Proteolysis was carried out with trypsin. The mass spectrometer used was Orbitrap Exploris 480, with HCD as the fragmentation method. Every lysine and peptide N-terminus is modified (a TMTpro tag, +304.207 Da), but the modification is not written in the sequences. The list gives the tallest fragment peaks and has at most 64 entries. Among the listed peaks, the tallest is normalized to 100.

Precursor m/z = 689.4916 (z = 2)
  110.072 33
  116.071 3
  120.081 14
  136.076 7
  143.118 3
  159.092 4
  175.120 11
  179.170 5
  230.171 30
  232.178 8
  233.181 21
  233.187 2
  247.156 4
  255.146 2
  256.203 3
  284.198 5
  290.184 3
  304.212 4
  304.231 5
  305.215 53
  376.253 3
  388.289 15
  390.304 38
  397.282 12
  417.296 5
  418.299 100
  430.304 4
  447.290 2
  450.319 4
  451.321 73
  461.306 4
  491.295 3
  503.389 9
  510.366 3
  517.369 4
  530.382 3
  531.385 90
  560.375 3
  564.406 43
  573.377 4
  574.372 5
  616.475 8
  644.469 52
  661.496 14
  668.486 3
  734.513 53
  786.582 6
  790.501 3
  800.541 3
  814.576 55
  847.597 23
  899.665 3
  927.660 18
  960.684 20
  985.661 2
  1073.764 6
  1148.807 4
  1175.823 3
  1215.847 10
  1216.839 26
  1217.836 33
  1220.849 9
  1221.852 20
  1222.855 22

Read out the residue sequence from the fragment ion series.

The precursor, m/z 689.4916 with charge state 2+, has neutral mass 1376.969 Da.

In the y series, reading runs from the C-terminus and begins at water plus a proton (19.018):
y1 451.321: +432.303 = K(+304.21)
y2 564.406: +113.085 = L/I
y4 734.513: +170.107 = possibly A + V, or G + L/I
y5 847.597: +113.084 = L/I
y6 960.684: +113.087 = L/I
Going from the last y ion to the whole peptide (MH+): 417.29 = L/I with the terminal +304.21

The b series goes from the N-terminus, and its starting value is a proton (1.007):
b1 418.299: +417.292 = L/I with the terminal +304.21
b2 531.385: +113.086 = L/I
b3 644.469: +113.084 = L/I
b5 814.576: +170.107 = possibly A + V, or G + L/I
b6 927.660: +113.084 = L/I
The whole peptide (MH+ - H2O) lies 432.31 above the last b ion, matching K(+304.21)

From these steps alone: LLL[170.107]LK. Any L could be I.

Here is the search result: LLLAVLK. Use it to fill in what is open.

170.107: AV, 170.106 by calculation
Its calculated mass is 1376.962 Da, and the precursor gives 1376.969.

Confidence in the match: 85%
Fragment ions: {"284.198": "internal-LAV", "305.215": "tag ion", "390.304": "a1", "397.282": "internal-LLAV", "418.299": "b1", "451.321": "y1", "503.389": "a2", "531.385": "b2", "564.406": "y2", "616.475": "a3", "644.469": "b3", "734.513": "y4", "786.582": "a5", "814.576": "b5", "847.597": "y5", "899.665": "a6", "927.660": "b6", "960.684": "y6"}